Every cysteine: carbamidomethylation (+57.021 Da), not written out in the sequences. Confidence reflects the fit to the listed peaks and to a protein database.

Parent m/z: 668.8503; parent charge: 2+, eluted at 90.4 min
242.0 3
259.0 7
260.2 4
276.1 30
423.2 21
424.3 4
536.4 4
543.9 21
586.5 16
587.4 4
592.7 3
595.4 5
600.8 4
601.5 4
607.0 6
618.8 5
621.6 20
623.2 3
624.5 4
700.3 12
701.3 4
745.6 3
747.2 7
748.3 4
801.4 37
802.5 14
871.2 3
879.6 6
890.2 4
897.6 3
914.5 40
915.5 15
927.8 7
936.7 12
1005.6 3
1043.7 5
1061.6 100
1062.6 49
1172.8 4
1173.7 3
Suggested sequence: FQFLTNYYLK
Confidence: 0.99
Cleavages seen: 6 of 9 | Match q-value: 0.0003 | Taxon: Mesomycoplasma hyopneumoniae | Precursor neutral mass: 1335.686 Da
Explained peaks: b2-NH3 at 259.0, y2 at 260.2, b2 at 276.1, b3 or y3 at 423.2, b4 at 536.4, y4 or y9-H2O++ at 586.5, y9++ at 595.4, y5 at 700.3, y5 iso1 at 701.3, y6 at 801.4, y6 iso1 at 802.5, y7 at 914.5, y7 iso1 at 915.5, y8-H2O at 1043.7, y8 at 1061.6, y8 iso1 at 1062.6

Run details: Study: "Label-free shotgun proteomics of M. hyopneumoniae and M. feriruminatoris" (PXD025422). Species in the dataset: Mesomycoplasma hyopneumoniae 232 and Mycoplasma feriruminatoris. Conditions of this sample: strain: 232; material: cells; medium: Hayflick medium without glucose with 0.5% sodium pyruvate; time: 48 h growth. Digestion: trypsin. Recorded with CID fragmentation (instrument: LTQ Orbitrap Velos). Expect fragment mass errors of up to 0.5 m/z.